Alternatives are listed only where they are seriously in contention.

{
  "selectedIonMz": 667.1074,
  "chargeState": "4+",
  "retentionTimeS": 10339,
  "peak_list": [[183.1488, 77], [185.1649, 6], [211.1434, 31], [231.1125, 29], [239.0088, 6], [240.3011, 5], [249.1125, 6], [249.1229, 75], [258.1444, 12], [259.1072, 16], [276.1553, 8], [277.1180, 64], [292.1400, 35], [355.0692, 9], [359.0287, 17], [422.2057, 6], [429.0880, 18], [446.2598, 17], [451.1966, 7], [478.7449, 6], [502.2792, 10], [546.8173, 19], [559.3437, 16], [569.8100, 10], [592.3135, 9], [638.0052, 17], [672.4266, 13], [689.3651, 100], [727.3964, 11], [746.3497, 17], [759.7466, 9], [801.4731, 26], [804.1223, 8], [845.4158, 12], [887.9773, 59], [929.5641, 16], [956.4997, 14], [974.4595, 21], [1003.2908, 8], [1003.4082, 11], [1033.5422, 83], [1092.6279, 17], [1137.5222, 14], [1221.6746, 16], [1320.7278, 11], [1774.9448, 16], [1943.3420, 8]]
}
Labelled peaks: 276.1553 is y2, 446.2598 is y4, 559.3437 is y5, 672.4266 is y6, 801.4731 is y7, 929.5641 is y8, 1092.6279 is y9, 546.8173 is y9++, 1221.6746 is y10, 1320.7278 is y11, 1774.9448 is y15, 887.9773 is y15++, 592.3135 is y15+++, 956.4997 is y16++, 638.0052 is y16+++, 1033.5422 is y18++, 689.3651 is y18+++, 569.8100 is y20++++, 277.1180 is b2, 258.1444 is y2-H2O, 259.1072 is b2-H2O, 249.1229 is a2, 183.1488 is internal IP-CO, 211.1434 is internal IP, 292.1400 is internal PGH, 502.2792 is internal PLPGH
Shortlist:
- EFIPLPGHPDELVEYKELLGLEK | 0.99
Modifications: none
Chemical formula: C125H193N27O37
Error: -1.7 ppm
Intensity explained: 77%
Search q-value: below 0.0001
Source protein: non-specific serine/threonine protein kinase (CT1526, Q8KC98)
Location: 890-912
Neutral mass: 2664.400 Da

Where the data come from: The sample comes from Chlorobaculum tepidum TLS. The sample: material: whole cell lysate; time: 40 hours post incubation. The digestion used trypsin. How were the ions fragmented? By HCD.